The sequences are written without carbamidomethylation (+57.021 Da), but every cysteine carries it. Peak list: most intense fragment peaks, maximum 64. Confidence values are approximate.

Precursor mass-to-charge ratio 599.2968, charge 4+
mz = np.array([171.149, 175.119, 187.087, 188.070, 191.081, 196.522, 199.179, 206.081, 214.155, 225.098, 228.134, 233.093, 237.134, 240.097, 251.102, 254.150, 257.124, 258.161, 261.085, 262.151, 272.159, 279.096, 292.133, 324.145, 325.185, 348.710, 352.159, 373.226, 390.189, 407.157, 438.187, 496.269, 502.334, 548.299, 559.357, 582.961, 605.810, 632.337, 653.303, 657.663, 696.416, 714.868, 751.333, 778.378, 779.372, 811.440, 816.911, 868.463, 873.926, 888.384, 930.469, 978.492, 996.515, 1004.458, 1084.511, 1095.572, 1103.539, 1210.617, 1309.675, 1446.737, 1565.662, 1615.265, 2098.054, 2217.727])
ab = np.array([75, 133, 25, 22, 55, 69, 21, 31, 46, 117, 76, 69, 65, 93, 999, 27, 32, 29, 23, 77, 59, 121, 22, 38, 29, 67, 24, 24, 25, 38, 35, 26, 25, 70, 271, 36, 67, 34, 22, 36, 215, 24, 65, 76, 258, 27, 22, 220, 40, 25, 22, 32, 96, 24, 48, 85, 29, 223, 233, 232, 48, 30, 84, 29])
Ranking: {"DYQQINWHVDVQGDHGTLIR": 0.99}
Molecular formula: C105H156N32O33 | Calculated mass: 2393.1513 Da | Mass error: +2.9 ppm | Protein match: Beta-glucosidase cel3A (SMACR_04515, A0A8S8ZR20) | Residues: 388-407 | Species: Sordaria macrospora | Precursor neutral mass: 2393.158 Da | Stretches of unproven order: D1-Y2, T17-I19
Peak annotations: {"175.119": "y(1)+ +R", "502.334": "y(4)+ +TLI", "559.357": "y(5)+ +G", "696.416": "y(6)+ +H", "348.710": "y(6)++", "811.440": "y(7)+ +D", "868.463": "y(8)+ +G", "996.515": "y(9)+ +Q", "1095.572": "y(10)+ +V", "548.299": "y(10)++", "1210.617": "y(11)+ +D", "605.810": "y(11)++", "1309.675": "y(12)+ +V", "1446.737": "y(13)+ +H", "816.911": "y(14)++ +W", "873.926": "y(15)++ +N", "582.961": "y(15)+++", "930.469": "y(16)++ +I", "279.096": "b(2)+ +DY", "407.157": "b(3)+ +Q", "978.492": "y(9)-H2O+", "714.868": "y(13)-H2O++", "2098.054": "y(18)-H2O+", "261.085": "b(2)-H2O+", "251.102": "a(2)+", "228.134": "int(IN)", "237.134": "int(HV)", "254.150": "int(GTL-H2O)", "257.124": "int(QQ)", "272.159": "int(GTL)", "324.145": "int(WH)", "352.159": "int(HVD)", "438.187": "int(NWH)"}

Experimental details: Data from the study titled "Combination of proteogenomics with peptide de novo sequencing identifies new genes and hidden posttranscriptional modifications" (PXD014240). The material is from Sordaria macrospora. Experimental condition: strain: R19027 (wild type); genotype: wild type; genome: PRJNA391581; material: mycelium; time: 7 days; medium: BMM liquid medium; method: trypsin digestion, pH 8. Proteolysis was carried out with trypsin.